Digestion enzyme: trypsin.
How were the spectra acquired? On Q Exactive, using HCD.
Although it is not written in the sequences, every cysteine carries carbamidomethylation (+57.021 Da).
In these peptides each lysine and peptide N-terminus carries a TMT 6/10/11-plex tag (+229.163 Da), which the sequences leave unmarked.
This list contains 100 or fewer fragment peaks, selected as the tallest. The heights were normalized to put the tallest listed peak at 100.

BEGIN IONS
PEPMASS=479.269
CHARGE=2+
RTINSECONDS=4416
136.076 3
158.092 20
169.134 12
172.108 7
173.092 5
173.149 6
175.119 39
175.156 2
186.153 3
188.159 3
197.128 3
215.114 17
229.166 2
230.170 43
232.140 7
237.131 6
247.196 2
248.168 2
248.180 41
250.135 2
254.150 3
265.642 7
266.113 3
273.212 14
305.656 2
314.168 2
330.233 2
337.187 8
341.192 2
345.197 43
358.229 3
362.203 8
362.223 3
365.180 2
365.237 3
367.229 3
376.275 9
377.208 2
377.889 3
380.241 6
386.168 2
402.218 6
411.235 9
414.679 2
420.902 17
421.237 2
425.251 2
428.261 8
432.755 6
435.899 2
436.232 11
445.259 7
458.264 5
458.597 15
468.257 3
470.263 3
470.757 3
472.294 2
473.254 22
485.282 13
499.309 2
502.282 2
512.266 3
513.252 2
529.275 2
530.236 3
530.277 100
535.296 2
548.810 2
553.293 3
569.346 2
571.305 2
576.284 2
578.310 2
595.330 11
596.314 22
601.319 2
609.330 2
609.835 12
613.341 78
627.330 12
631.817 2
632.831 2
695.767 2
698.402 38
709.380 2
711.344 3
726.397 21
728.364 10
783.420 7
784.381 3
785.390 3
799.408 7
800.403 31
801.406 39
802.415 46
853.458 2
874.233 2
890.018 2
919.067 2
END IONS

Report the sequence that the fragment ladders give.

For precursor m/z 479.269 and charge 2+: neutral mass 956.523 Da.

Beginning at water plus a proton (19.018), read the y ions from the C-terminus:
y1 175.119: +156.101 = R
y2 232.140: +57.021 = G
y4 428.261: +196.121 = a gap, perhaps P + V
y5 485.282: +57.021 = G
y6 613.341: +128.059 = Q
From the final y ion to the whole peptide (MH+): 344.19 = D with the terminal +229.16

b ions: N-terminus first, starting mass one proton (1.007):
b1 345.197: +344.190 = D with the terminal +229.16
b2 473.254: +128.057 = Q
b3 530.277: +57.023 = G
b4 627.330: +97.053 = P
b5 726.397: +99.067 = V
b6 783.420: +57.023 = G
What remains between the final b ion and the whole peptide (MH+, less water)? 156.10 = R

So the match is DQGPVGR, and its mass works out to 956.524 Da.

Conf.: 99%
Explained peaks: y1 +R = 175.119 | y2 +G = 232.140 | y4 +PV = 428.261 | y5 +G = 485.282 | y6 +Q = 613.341 | b1 +D = 345.197 | b2 +Q = 473.254 | b3 +G = 530.277 | b4 +P = 627.330 | b5 +V = 726.397 | b6 +G = 783.420 | y1-NH3 = 158.092 | y2-NH3 = 215.114 | y4-NH3 = 411.235 | y5-NH3 = 468.257 | y6-NH3 = 596.314 | b3-H2O = 512.266 | b3-NH3 = 513.252 | a2 = 445.259 | a3 = 502.282 | a5 = 698.402 | precursor-H2O^2+ = 470.263 | precursor-NH3^2+ = 470.757 | int. PV-CO = 169.134 | int. PV = 197.128 | int. GPV = 254.150 | whole tag = 230.170